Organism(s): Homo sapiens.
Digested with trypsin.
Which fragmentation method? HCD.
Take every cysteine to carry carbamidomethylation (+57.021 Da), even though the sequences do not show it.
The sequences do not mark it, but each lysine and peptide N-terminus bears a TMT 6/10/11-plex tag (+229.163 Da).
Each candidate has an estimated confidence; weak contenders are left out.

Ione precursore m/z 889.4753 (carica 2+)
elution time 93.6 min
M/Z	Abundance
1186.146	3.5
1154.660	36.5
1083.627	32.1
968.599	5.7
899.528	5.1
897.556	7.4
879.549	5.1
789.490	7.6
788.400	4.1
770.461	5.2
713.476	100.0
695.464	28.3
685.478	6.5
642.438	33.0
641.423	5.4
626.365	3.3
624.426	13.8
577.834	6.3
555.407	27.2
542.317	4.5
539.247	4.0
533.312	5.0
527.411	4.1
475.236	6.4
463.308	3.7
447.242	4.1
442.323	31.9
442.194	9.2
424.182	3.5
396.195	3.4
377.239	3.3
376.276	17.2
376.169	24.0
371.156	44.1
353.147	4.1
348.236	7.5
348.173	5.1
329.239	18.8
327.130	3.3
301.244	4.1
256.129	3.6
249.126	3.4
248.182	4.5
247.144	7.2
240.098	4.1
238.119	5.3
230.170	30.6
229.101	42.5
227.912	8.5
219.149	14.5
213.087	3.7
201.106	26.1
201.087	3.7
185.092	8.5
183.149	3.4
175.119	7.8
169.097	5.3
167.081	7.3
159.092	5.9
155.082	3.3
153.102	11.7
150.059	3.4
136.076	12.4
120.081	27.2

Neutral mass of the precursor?
That works out to 1776.936 Da: (m/z − 1.00728) × 2.

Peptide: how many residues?
15 residues long.

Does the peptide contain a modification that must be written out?
No reportable modification.

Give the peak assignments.
150.059	y1 +M
249.126	y2 +V
396.195	y3 +F
329.239	b1 +V
442.323	b2 +I
555.407	b3 +I
642.438	b4 +S
713.476	b5 +A
897.556	b7 +PS
968.599	b8 +A
1083.627	b9 +D
1154.660	b10 +A
624.426	b4-H2O
695.464	b5-H2O
879.549	b7-H2O
301.244	a1
527.411	a3
685.478	a5
167.081	int PS-H2O
169.097	int AP
185.092	int PS
201.106	int PM-CO
219.149	int FV-CO
229.101	int PM
238.119	int SAP-H2O
247.144	int FV
256.129	int SAP
371.156	int PSAD
376.169	int PMF
442.194	int PSADA
475.236	int PMFV
539.247	int PSADAP
120.081	F immonium
230.170	intact tag

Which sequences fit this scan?
VIISAPSADAPMFVM - confident